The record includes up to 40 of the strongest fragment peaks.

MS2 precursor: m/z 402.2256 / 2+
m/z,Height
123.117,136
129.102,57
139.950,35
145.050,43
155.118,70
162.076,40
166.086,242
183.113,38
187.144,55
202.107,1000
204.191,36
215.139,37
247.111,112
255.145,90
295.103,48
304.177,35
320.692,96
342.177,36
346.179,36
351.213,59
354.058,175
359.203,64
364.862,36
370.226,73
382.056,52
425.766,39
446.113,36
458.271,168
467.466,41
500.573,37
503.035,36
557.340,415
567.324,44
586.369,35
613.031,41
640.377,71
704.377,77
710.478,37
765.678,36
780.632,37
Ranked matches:
- VM[+15.9949]VVSPR 0.99
PTMs: oxidation on M2
Elemental formula: C34H62N10O10S
Monoisotopic mass: 802.4371 Da
Mass error: -0.6 ppm
Intensity explained: 31%
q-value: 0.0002
Precursor neutral mass: 802.437 Da
Identified fragments: y(3) 359.203, y(4) 458.271, y(5) 557.340, y(6) 704.377, b(2) 247.111, b(3) 346.179, y(2)-NH3 255.145, y(3)-NH3 342.177, y(6)-CH4SO 640.377, b(2)-CH4SO 183.113, p-CH4SO 2+ 370.226

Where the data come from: The sample is from Chlamydomonas reinhardtii. Sample conditions: material: soluble secretome of mating gametes; extract: SDS-PAGE gel slice, tryptic digest. Digestion protease: trypsin. The spectra were recorded on Orbitrap Fusion.